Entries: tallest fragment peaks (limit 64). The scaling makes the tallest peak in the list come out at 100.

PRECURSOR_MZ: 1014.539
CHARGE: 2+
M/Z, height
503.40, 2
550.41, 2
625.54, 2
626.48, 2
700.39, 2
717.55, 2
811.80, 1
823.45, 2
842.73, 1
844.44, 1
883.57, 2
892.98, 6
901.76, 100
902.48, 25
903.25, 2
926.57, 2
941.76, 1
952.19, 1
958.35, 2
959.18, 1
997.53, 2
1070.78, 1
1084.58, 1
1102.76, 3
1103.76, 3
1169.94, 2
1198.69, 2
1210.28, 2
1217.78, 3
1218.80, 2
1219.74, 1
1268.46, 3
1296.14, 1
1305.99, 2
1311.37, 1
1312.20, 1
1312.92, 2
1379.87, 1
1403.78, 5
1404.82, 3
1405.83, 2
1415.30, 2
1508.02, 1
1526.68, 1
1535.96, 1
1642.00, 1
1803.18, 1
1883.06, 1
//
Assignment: ILPGIMGEDSGQLTLDQLK, probability 0.90
PTMs: none
Calculated mass: 2027.0609 Da
Matched intensity: 60%
Bonds covered: 8 of 18
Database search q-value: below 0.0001
Observed mass: 2027.063 Da
Fragment matches: 503.40 is y4 | 717.55 is y6 | 901.76 is y17^2 | 926.57 is b9 | 958.35 is y18^2 | 997.53 is y9-H2O | 1102.76 is y10 | 1198.69 is b12 | 1217.78 is y11 | 1218.80 is y11 13C | 1403.78 is y13 | 1404.82 is y13 13C

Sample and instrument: Organisms in this study: Bathymodiolus thermophilus and Bathymodiolus azoricus. Conditions of this sample: material: gill tissue. Cleaved with trypsin. Expect fragment mass errors of up to 0.5 m/z.